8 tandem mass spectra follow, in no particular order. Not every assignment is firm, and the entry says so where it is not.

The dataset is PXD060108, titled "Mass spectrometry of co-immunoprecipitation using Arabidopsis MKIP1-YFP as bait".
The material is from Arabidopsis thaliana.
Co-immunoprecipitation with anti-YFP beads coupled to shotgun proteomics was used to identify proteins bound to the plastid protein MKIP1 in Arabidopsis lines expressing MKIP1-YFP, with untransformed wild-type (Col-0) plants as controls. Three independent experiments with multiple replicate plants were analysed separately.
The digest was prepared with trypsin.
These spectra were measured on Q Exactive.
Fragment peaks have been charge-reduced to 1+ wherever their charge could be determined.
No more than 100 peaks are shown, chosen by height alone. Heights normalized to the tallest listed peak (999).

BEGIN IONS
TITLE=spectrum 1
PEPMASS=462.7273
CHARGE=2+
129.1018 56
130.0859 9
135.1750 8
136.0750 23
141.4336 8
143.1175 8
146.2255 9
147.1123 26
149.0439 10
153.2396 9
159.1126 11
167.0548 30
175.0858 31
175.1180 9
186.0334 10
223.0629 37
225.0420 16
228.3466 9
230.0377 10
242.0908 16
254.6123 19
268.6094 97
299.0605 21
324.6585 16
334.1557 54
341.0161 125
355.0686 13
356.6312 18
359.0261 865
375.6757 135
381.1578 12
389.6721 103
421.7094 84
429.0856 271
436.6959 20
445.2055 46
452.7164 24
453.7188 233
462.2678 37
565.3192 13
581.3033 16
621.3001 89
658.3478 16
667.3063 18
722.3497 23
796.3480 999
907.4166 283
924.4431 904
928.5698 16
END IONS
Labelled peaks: -
Assignment: not identified
Measured neutral mass: 923.440 Da

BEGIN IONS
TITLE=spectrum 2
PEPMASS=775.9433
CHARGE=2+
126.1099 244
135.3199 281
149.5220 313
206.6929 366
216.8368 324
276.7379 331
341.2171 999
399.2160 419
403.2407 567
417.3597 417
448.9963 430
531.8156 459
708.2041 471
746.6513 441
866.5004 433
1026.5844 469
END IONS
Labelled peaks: -
Assignment: unidentified
Measured neutral mass: 1549.872 Da

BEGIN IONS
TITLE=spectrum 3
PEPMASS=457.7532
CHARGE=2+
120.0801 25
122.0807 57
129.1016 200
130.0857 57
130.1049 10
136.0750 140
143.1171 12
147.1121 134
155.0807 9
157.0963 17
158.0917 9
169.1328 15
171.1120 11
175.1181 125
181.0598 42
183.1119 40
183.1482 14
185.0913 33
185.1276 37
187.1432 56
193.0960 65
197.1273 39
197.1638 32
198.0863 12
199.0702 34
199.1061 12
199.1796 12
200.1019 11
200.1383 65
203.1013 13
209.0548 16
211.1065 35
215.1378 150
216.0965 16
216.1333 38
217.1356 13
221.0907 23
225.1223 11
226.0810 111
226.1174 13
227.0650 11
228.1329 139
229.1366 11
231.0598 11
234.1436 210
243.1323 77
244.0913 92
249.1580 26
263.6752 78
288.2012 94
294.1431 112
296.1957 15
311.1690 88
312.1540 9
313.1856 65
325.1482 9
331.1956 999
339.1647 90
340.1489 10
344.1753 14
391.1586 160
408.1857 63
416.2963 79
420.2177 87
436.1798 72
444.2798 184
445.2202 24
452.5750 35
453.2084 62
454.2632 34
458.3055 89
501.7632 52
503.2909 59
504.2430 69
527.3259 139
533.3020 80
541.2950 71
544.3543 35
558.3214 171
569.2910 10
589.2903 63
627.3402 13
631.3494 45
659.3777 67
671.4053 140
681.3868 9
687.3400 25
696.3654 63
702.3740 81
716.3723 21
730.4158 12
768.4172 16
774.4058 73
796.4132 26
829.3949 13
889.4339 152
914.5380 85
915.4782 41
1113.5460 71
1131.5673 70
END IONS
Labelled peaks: 147.1121 y1 | 234.1436 y2 | 331.1956 y3 | 444.2798 y4 | 558.3214 y5 | 671.4053 y6 | 244.0913 b2 | 129.1016 y1-H2O | 130.0857 y1-NH3 | 216.1333 y2-H2O | 313.1856 y3-H2O | 541.2950 y5-NH3 | 768.4172 y7-NH3 | 226.0810 b2-H2O | 227.0650 b2-NH3 | 339.1647 b3-H2O | 340.1489 b3-NH3 | 453.2084 b4-H2O | 216.0965 a2 | 130.1049 y1-H2O isotope | 217.1356 y2-H2O isotope
Assignment: ENLNIPSK, probability 0.90
Measured neutral mass: 913.492 Da

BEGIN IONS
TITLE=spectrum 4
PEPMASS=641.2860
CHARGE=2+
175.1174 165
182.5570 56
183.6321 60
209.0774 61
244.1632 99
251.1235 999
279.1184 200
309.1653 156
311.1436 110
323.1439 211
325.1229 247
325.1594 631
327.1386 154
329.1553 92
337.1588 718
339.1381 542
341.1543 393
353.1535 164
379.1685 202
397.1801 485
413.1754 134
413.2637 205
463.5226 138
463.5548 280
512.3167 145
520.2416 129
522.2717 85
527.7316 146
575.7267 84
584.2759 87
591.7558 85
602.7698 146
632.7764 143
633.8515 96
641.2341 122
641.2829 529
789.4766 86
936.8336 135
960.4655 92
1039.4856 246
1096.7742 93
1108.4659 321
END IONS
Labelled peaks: -
Assignment: not identified
Measured neutral mass: 1280.557 Da

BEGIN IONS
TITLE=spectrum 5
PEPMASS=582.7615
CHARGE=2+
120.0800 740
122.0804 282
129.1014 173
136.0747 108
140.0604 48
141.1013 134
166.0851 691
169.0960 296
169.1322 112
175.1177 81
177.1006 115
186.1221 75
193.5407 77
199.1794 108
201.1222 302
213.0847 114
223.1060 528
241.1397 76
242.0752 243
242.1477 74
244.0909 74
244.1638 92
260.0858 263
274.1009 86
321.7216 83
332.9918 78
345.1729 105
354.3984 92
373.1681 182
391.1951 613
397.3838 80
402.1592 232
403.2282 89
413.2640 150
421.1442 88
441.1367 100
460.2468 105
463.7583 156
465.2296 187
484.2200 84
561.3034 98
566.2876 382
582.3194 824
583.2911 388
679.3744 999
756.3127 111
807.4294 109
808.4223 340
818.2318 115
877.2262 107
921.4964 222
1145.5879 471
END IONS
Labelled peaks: -
Assignment: no confident match
Measured neutral mass: 1163.508 Da

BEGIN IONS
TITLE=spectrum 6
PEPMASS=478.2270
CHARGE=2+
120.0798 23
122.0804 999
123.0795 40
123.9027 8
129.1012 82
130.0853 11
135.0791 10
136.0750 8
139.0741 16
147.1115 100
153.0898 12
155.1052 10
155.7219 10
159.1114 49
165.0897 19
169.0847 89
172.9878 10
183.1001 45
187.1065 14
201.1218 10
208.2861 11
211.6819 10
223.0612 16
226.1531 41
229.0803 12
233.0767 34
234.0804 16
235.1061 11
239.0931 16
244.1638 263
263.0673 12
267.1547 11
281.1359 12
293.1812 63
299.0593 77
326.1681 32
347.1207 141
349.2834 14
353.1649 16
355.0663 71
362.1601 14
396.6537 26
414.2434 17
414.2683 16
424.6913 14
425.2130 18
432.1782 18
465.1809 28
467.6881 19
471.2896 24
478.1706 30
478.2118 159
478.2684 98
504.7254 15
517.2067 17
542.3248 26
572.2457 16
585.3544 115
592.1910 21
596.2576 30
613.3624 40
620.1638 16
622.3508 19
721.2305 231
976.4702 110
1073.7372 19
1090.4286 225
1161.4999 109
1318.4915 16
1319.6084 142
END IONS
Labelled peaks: -
Assignment: no reliable match
Measured neutral mass: 954.439 Da

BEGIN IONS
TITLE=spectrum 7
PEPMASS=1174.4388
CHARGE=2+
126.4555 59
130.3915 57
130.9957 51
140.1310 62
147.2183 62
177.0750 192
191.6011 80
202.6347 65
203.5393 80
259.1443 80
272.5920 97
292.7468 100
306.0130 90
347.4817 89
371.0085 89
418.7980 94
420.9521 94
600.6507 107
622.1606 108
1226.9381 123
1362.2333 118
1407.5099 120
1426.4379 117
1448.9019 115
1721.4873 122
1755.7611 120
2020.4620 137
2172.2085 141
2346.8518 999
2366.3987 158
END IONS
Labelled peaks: -
Assignment: unknown
Measured neutral mass: 2346.863 Da

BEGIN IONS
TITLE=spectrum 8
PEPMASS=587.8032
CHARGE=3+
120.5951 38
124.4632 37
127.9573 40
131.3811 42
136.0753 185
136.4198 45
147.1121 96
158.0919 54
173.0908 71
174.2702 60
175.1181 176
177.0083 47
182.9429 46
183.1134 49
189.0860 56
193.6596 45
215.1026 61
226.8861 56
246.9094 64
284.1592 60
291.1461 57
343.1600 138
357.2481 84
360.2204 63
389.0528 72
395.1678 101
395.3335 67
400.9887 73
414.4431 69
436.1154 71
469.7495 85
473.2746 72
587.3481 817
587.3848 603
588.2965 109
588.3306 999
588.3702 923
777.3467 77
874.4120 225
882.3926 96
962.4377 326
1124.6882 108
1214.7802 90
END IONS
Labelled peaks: -
Assignment: unassigned
Measured neutral mass: 1760.388 Da